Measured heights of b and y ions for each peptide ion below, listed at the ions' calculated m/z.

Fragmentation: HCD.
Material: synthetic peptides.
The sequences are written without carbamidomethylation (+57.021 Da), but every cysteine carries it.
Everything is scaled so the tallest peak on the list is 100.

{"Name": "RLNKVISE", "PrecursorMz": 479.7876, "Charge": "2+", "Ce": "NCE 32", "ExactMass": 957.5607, "peakList": [[148.060,26,"y1"],[235.092,100,"y2"],[256.669,3,"b4^2"],[270.192,2,"b2"],[306.203,37,"b5^2"],[348.177,8,"y3"],[362.745,33,"b6^2"],[384.235,9,"b3"],[406.261,8,"b7^2"],[512.330,62,"b4"],[611.399,86,"b5"],[724.483,58,"b6"],[811.515,4,"b7"]]}

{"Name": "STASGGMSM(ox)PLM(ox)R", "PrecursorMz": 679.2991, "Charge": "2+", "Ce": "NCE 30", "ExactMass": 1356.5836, "peakList": [[175.119,16,"y1"],[189.087,31,"b2"],[260.124,13,"b3"],[322.154,12,"y2"],[347.156,7,"b4"],[461.199,4,"b6"],[506.225,4,"y9^2"],[532.291,100,"y4"],[549.741,6,"y10^2"],[585.259,6,"y11^2"],[766.359,71,"y6"],[897.399,21,"y7"],[954.421,40,"y8"],[1011.442,58,"y9"],[1098.474,53,"y10"],[1169.511,23,"y11"]]}

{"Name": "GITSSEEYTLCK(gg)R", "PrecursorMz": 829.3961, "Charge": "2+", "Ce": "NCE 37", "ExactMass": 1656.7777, "peakList": [[171.113,40,"b2"],[175.119,31,"y1"],[272.160,12,"b3"],[417.257,15,"y2"],[577.287,53,"y3"],[690.372,49,"y4"],[791.419,82,"y5"],[954.483,100,"y6"],[1083.525,68,"y7"],[1212.568,42,"y8"],[1299.600,48,"y9"],[1386.632,30,"y10"],[1487.679,22,"y11"]]}

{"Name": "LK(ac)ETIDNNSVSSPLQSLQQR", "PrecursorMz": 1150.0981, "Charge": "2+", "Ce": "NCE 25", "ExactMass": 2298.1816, "peakList": [[175.119,17,"y1"],[284.197,25,"b2"],[303.178,13,"y2"],[413.239,17,"b3"],[431.236,29,"y3"],[514.287,16,"b4"],[544.320,8,"y4"],[627.371,10,"b5"],[631.352,45,"y5"],[742.398,16,"b6"],[759.411,19,"y6"],[856.441,7,"b7"],[969.548,100,"y8"],[1056.580,42,"y9"],[1143.612,93,"y10"],[1156.584,6,"b10"],[1242.680,30,"y11"],[1329.712,18,"y12"],[1443.755,9,"y13"],[1557.798,7,"y14"],[1672.825,27,"y15"]]}

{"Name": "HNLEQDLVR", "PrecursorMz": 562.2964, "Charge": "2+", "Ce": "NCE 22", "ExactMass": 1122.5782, "peakList": [[175.119,18,"y1"],[252.109,100,"b2"],[274.187,3,"y2"],[365.193,21,"b3"],[380.203,2,"y6^2"],[387.271,39,"y3"],[493.767,13,"y8^2"],[494.236,12,"b4"],[502.298,6,"y4"],[622.294,4,"b5"],[630.357,20,"y5"],[737.321,26,"b6"],[759.400,36,"y6"],[850.405,5,"b7"],[872.484,86,"y7"],[949.474,8,"b8"],[986.527,89,"y8"]]}